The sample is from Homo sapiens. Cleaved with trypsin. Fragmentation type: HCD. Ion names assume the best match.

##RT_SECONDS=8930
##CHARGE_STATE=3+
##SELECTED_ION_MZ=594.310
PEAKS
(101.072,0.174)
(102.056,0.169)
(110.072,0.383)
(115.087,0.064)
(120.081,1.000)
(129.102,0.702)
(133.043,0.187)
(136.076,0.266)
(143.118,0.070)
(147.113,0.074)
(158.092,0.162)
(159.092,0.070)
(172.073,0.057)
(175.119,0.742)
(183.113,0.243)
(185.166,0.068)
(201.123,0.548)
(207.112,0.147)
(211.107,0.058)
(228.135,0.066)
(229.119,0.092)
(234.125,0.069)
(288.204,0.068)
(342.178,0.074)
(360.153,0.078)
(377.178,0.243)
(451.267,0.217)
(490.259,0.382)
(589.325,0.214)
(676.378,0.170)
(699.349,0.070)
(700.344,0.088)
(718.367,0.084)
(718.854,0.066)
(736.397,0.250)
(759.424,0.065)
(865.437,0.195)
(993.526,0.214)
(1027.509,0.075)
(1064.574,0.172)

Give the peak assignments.
101.072: Q immonium
102.056: a1
120.081: F immonium
158.092: y1-NH3
175.119: y1
201.123: a2
211.107: b2-H2O
228.135: internal VQ
229.119: b2
342.178: internal VQN
360.153: y3-NH3
377.178: y3
490.259: y4
589.325: y5
699.349: b6-H2O
718.367: y12-H2O^2
718.854: y12-NH3^2
736.397: y6
865.437: y7
993.526: y8
1027.509: b9-H2O
1064.574: y9

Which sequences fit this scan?
EVVQNFAKEFVISDR
Match probability: 0.99
Lower-ranked matches: none in contention

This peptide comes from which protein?
Coactosin-like protein (COTL1, Q14019), residues 103 to 117.

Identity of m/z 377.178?
m/z 377.178 is y3: the last 3 residues (SDR), charge 1+.

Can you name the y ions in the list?
y1, y3, y4, y5, y6, y7, y8 and y9.